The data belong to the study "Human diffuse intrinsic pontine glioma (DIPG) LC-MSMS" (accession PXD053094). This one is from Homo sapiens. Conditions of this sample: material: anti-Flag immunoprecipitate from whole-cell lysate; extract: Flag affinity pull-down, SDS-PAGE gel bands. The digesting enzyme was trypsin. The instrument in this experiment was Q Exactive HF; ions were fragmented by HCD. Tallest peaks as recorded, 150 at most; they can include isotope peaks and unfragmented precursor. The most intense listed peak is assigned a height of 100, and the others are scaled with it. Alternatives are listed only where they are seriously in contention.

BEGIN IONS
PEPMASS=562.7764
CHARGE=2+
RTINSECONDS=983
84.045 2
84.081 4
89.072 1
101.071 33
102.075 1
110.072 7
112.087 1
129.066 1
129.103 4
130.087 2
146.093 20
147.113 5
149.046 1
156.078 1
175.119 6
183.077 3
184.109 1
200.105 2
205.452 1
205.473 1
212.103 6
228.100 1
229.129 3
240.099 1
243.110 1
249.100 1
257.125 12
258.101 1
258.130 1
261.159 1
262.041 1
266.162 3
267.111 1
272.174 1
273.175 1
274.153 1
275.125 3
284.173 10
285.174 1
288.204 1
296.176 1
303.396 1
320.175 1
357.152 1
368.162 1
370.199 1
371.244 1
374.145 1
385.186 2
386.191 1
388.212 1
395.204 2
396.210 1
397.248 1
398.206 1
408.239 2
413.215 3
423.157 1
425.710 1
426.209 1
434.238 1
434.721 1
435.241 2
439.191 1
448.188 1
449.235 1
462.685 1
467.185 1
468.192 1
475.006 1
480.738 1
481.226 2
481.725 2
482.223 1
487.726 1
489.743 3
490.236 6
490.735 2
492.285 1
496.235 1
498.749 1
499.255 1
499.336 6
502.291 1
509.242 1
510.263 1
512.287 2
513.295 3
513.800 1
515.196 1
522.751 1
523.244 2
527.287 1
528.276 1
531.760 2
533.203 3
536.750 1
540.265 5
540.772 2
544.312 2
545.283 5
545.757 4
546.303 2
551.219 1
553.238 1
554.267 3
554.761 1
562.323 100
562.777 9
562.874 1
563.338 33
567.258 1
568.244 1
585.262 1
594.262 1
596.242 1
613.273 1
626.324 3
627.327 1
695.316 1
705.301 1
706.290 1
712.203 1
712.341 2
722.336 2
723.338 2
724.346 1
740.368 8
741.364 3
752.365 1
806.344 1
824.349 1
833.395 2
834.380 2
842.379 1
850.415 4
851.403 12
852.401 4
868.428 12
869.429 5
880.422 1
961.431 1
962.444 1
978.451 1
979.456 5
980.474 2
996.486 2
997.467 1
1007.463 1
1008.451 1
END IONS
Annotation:
a1: 101.07
b2: 257.13
y7: 868.43
y7-NH3: 851.40
y2: 284.17
precursor++: 562.78
y6: 740.37
H immonium: 110.07
y8-NH3++: 490.24
y8-NH3: 979.46
y7 isotope: 869.43
y1: 147.11
y7-NH3 isotope: 852.40
K-NH3 immonium: 84.08
y7-H2O: 850.42
y1-H2O: 129.10
y8-H2O++: 489.74
y2-H2O: 266.16
y3: 413.22
precursor-NH3++: 554.27
y5: 626.32
a2: 229.13
y6-NH3: 723.34
y4: 512.29
y3-H2O: 395.20
y1-NH3: 130.09
y8-NH3++ isotope: 490.74
b3: 385.19
b6: 712.34
y8: 996.49
E-H2O immonium: 84.05
y7-NH3++: 426.21
int EH: 267.11
b5: 613.27
y8++: 498.75
b8: 978.45
a1 isotope: 102.08
y5 isotope: 627.33
b2 isotope: 258.13
int EH-H2O: 249.10
b6-NH3: 695.32
b3-NH3: 368.16
y8++ isotope: 499.26
b8-NH3: 961.43
b2-NH3: 240.10
y2 isotope: 285.17
b7-NH3: 824.35
int QN: 243.11
y6-NH3 isotope: 724.35
y7-H2O++: 425.71
b5-NH3: 596.24
y7++: 434.72
b3 isotope: 386.19
int QNN: 357.15
y3-H2O isotope: 396.21
b1: 129.07
Sequence: (cam)-AQQNNVEHK - 80%
Neutral mass: 1123.538 Da